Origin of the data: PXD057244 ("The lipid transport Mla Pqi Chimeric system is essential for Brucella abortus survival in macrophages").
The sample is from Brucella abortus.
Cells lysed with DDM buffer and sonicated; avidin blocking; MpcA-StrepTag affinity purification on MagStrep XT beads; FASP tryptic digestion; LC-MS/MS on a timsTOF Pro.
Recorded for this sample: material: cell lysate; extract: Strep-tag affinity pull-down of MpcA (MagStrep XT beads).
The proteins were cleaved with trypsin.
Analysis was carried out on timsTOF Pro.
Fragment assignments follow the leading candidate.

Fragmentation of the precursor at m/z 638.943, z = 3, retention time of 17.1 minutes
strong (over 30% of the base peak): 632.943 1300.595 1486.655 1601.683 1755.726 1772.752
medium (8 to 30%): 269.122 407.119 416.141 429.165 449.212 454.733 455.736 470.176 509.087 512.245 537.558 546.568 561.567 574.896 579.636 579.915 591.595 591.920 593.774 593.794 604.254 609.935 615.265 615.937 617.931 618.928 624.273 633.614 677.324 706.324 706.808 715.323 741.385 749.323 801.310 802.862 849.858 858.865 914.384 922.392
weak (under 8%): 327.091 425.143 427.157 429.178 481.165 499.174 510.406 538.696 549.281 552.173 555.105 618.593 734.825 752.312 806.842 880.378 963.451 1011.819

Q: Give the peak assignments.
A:
416.141  internal-NDGE
429.178  b5+
449.212  internal-RYE
454.733  y7++
512.245  y8++
593.774  y9++
615.265  y16+++
632.943  precursor-H2O+++
706.324  y11-H2O++
706.808  y11-NH3++
715.323  y11++
734.825  y12-H2O++
849.858  y14-NH3++
922.392  y16++
1300.595  y10+
1486.655  y12+
1601.683  y13+
1755.726  y15-NH3+
1772.752  y15+

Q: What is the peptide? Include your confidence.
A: AAGNDGENYDEVRYEGR
Assignment confidence: 99%
Other contenders: n/a